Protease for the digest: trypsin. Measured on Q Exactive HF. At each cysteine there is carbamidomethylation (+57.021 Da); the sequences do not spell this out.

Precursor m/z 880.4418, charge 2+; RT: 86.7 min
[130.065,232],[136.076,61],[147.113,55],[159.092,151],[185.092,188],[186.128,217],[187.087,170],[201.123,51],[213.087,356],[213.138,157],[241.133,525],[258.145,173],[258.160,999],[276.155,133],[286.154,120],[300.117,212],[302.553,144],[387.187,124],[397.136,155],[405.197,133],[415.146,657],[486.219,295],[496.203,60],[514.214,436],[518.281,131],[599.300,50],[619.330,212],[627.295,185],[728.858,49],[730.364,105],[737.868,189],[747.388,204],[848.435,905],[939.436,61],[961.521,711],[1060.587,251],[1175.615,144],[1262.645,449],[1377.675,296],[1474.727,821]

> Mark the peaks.
147.113 -> y1, 159.092 -> Imm-W, 185.092 -> int(PD-CO), 213.087 -> int(PD), 258.145 -> y2-H2O, 258.160 -> a2, 276.155 -> y2, 286.154 -> b2, 300.117 -> int(PDS), 387.187 -> y3-H2O, 405.197 -> y3, 415.146 -> int(PDSD), 514.214 -> int(PDSDV), 518.281 -> y4, 619.330 -> y5, 627.295 -> int(PDSDVI), 728.858 -> y13-H2O++, 730.364 -> y6-NH3, 737.868 -> y13++, 747.388 -> y6, 848.435 -> y7, 961.521 -> y8, 1060.587 -> y9, 1175.615 -> y10, 1262.645 -> y11, 1377.675 -> y12, 1474.727 -> y13

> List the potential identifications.
WVPDSDVITQTLEEK
Certainty: near certain

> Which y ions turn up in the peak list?
y1, y2, y3, y4, y5, y6, y7, y8, y9, y10, y11, y12 and y13.

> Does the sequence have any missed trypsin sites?
There are none.

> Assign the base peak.
You are looking at a2 at m/z 258.160, which corresponds to the first 2 residues (WV), charge 1+, minus CO.

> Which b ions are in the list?
b2.